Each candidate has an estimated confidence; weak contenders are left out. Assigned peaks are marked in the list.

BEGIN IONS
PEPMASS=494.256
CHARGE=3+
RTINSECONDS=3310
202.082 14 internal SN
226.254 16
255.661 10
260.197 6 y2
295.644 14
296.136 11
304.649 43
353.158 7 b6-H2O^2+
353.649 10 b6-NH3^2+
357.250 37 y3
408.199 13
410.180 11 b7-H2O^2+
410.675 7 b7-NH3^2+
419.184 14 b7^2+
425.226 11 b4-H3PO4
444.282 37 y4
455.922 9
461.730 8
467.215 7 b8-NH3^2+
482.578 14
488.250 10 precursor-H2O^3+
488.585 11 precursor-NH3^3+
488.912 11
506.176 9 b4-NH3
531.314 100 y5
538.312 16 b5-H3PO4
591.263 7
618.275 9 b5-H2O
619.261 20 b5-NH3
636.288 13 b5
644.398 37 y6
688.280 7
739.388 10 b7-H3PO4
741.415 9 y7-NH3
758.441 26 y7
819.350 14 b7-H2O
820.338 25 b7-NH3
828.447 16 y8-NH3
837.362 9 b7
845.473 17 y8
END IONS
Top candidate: QRT(ph)GLSNLSSPLK
Reliability: almost certain
Mods: phosphorylation on T3; Chemical formula: C59H106N19O23P; Monoisotopic mass: 1479.7447 Da; Explained intensity: 76%; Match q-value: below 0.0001; Residues the ladder does not order: Q1-L5, L12-K13

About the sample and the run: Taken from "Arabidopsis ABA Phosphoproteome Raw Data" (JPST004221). Sample species: Arabidopsis thaliana. The sample: strain: Col-0; genotype: wild type; material: shoot; treatment: abscisic acid (ABA); dose: 50 µM; time: 90 min; extract: phosphopeptide enrichment (HAMMOC). The digest was prepared with trypsin. MS/MS on Q Exactive, fragmentation by HCD.